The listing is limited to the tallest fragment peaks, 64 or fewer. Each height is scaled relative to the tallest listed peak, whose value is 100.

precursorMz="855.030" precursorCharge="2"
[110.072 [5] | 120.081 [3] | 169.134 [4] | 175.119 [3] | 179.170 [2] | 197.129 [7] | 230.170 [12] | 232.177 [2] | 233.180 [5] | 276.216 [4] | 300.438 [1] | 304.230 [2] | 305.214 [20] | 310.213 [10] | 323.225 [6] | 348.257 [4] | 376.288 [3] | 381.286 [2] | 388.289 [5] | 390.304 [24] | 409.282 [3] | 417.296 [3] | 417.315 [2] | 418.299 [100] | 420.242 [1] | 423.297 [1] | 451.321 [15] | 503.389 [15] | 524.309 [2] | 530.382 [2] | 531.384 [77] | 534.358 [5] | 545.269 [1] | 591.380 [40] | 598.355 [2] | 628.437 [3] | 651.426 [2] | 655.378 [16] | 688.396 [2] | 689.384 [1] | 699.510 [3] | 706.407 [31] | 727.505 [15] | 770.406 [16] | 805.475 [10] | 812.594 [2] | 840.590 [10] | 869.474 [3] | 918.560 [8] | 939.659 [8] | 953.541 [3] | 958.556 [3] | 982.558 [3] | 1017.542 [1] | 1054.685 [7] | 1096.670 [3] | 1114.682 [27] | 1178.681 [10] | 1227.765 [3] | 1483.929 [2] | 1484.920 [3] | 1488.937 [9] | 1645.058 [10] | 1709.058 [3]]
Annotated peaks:
- 451.321: y1 +K[TMTpro]
- 598.355: y2 +M[Oxidation]
- 655.378: y3 +G
- 770.406: y4 +N[Deamidated]
- 869.474: y5 +V
- 982.558: y6 +L
- 1178.681: y8 +PV
- 418.299: b1 +[TMTpro]-L
- 531.384: b2 +I
- 628.437: b3 +P
- 727.505: b4 +V
- 840.590: b5 +L
- 939.659: b6 +V
- 1054.685: b7 +N[Deamidated]
- 534.358: y2-CH4SO
- 591.380: y3-CH4SO
- 706.407: y4-CH4SO
- 805.475: y5-CH4SO
- 918.560: y6-CH4SO
- 1114.682: y8-CH4SO
- 1227.765: y9-CH4SO
- 390.304: a1
- 503.389: a2
- 699.510: a4
- 812.594: a5
- 1709.058: p
- 169.134: internal PV-CO
- 197.129: internal PV
- 310.213: internal IPV
- 409.282: internal PVLV
- 423.297: internal IPVL
- 524.309: internal PVLVN[Deamidated]
- 305.214: cleaved tag
Match: [TMTpro]-LIPVLVN[Deamidated]GM[Oxidation]K[TMTpro] (prob. 0.99)
Modifications: a TMTpro tag on the N-terminus, deamidation on N7, oxidation on M9 and a TMTpro tag on K10 | Explained intensity: 82% | Cleavages seen: 9 of 9 | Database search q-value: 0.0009

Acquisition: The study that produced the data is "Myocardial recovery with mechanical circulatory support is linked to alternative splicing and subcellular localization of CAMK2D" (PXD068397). Origin (species): Homo sapiens. Proteolytic enzyme: trypsin. These spectra were measured on Q Exactive HF-X. Processing: isotope clusters collapsed and converted to charge 1; other peaks left as measured.